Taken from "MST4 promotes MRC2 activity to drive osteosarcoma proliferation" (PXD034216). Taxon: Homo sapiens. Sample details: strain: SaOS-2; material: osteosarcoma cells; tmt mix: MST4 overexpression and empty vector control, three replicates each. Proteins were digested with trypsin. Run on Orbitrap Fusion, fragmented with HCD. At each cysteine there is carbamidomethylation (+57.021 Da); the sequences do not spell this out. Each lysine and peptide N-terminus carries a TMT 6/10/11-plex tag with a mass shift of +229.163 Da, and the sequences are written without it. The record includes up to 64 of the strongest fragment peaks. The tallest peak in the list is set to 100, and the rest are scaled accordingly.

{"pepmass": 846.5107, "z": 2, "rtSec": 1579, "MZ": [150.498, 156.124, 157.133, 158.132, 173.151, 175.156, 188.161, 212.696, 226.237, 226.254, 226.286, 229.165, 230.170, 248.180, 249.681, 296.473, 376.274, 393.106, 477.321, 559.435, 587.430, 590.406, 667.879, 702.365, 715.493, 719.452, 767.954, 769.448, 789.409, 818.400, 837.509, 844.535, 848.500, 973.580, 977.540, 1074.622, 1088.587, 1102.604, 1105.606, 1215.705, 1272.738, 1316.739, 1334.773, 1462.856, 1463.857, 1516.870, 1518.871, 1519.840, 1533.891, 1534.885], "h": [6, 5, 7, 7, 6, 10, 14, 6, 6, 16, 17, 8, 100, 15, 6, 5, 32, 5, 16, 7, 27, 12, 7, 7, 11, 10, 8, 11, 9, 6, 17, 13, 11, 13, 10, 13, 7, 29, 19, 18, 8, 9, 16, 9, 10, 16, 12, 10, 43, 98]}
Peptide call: KQEEELTK (prob. 99%)
Cleavages seen: 7 of 7
Organism: Homo sapiens
Stretches of unproven order: none
Annotation:
230.170,whole tag
376.274,y(1)
477.321,y(2)
559.435,a(1)
587.430,b(1)
590.406,y(3)
715.493,b(2)
719.452,y(4)
837.509,precursor-H2O 2+
844.535,b(3)
848.500,y(5)
973.580,b(4)
977.540,y(6)
1074.622,a(5)
1088.587,y(7)-NH3
1102.604,b(5)
1105.606,y(7)
1215.705,b(6)
1316.739,b(7)